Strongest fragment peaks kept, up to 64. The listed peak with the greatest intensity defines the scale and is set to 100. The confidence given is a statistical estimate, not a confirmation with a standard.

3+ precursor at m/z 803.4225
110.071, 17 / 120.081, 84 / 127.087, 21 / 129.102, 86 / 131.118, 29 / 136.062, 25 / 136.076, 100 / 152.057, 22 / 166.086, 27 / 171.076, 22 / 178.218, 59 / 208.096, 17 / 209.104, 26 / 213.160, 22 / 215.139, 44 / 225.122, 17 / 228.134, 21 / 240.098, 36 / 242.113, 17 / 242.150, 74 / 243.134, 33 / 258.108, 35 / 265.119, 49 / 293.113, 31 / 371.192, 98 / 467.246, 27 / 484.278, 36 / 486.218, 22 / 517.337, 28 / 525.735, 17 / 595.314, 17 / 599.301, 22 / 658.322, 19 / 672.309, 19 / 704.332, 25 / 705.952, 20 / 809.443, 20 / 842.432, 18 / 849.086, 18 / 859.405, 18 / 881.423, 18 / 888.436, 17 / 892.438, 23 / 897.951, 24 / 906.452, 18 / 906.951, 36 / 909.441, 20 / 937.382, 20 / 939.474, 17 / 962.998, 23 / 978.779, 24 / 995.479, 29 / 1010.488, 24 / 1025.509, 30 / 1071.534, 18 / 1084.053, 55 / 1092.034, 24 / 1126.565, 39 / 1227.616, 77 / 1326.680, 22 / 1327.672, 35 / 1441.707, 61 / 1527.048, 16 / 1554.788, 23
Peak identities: y_4 517.337, y_6 809.443, y_8 1025.509, y_9 1126.565, y_10 1227.616, y_11 1326.680, y_12 1441.707, y_13 1554.788, y_15^2 906.452, y_16^2 962.998, y_18^2 1084.053, b_2 242.150, b_3 371.192, b_4 484.278, b_2-NH3 225.122, b_4-NH3 467.246, internal EQLD 486.218, imm. Y 136.076, y_15^2 M+1 906.951
Peptide call: IQEIIEQLDVTTSEYEKEKL
Reliability: 99%
Precursor error: +3.6 ppm; Species: Homo sapiens; Neutral mass: 2407.246 Da

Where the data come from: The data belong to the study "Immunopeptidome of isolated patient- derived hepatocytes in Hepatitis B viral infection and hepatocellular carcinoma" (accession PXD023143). Organism: Homo sapiens. Sample details: extract: HLA-I bound peptides (immunoprecipitation). Digestion protocol: none (no protease). Mass spectrometer: Orbitrap Fusion Lumos. Fragmentation method: HCD.